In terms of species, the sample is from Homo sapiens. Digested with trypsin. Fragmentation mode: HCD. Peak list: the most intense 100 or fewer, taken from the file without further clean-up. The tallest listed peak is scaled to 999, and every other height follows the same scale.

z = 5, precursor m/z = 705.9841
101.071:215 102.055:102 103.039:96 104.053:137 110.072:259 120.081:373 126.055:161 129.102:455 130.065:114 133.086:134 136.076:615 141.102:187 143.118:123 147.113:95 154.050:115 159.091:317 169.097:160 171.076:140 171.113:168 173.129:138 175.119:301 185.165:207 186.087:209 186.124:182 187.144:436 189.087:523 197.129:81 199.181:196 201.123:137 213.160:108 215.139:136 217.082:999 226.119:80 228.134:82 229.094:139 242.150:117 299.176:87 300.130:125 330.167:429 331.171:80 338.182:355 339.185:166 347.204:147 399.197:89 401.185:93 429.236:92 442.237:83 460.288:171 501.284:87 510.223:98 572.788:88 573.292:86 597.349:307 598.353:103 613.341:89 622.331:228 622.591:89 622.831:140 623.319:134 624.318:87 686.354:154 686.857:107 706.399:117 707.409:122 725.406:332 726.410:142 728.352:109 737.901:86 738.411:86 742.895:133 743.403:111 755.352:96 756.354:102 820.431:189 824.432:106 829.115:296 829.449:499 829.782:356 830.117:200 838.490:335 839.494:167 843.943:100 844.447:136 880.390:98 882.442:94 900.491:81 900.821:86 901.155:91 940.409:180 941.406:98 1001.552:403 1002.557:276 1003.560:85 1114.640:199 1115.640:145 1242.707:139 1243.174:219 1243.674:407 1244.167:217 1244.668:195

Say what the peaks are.
imm(Q)	101.071
imm(E)	102.055
imm(H)	110.072
imm(Y)	136.076
y1	175.119
a2	189.087
b2	217.082
internal PAG	226.119
y5 2+	299.176
internal ANN	300.130
b3	330.167
b3 iso1	331.171
y3	347.204
internal VANN	399.197
b4	429.236
y4	460.288
y8 2+	501.284
y5	597.349
y5 iso1	598.353
y10-NH3 2+	613.341
y6	725.406
y6 iso1	726.410
b7	728.352
y21 3+	829.115
y21 3+ iso1	829.449
y21 3+ iso2	829.782
y21 3+ iso3	830.117
y7	838.490
y7 iso1	839.494
y23 3+	900.491
y23 3+ iso1	900.821
y23 3+ iso2	901.155
y8	1001.552
y8 iso1	1002.557
y8 iso2	1003.560
y9	1114.640
y9 iso1	1115.640
y10	1242.707
y21 2+	1243.174
y21 2+ iso1	1243.674
y21 2+ iso2	1244.167
y21 2+ iso3	1244.668

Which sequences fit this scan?
1. SELVANNVTLPAGEQRKDVYVQLYLQHLTAR [99%]

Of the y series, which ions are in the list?
y1, y3, y4, y5, y6, y7, y8, y9, y10, y21 and y23.